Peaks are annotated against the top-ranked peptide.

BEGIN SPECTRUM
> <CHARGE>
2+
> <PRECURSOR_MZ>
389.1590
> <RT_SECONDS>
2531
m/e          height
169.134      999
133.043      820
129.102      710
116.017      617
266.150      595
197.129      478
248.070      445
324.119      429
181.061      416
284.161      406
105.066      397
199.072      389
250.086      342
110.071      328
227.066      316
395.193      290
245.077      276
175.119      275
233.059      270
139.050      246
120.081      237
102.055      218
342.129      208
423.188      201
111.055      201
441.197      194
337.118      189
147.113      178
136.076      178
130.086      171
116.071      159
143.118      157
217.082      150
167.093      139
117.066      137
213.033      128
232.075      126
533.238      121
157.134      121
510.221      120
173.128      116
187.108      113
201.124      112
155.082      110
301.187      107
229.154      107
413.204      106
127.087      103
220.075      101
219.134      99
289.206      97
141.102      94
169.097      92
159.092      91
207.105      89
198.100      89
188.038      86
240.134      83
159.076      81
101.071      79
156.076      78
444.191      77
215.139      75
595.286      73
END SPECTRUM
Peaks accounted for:
ion	m/z
y2	250.086
y3	337.118
y5	533.238
b2	245.077
b3	342.129
b4	441.197
y2-H2O	232.075
b2-H2O	227.066
b3-H2O	324.119
b4-H2O	423.188
b5-H2O	510.221
a1	102.055
a2	217.082
a4	413.204
immonium C(cam)	133.043
Top candidate: EDPVSC[Carbamidomethyl]A (0.95)
Modified residues: carbamidomethylation on C6; Calculated mass: 776.3011 Da; Error: +3.1 ppm; Cleavages seen: 4 of 6; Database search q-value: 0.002; From protein: Caspase-14 (CASP14, P31944); Taxon: Homo sapiens; Precursor neutral mass: 776.303 Da; Residues the ladder does not order: E1-D2, C6-A7

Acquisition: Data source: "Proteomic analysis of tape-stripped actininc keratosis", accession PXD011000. The analysed material came from Homo sapiens. Tape-stripped stratum corneum; RapiGest extraction with sonication and heating, TCEP reduction, iodoacetamide alkylation, trypsin digestion, Oasis HLB desalting; label-free LC-MS/MS on Q Exactive. The digestion used trypsin. Instrument: Q Exactive, HCD.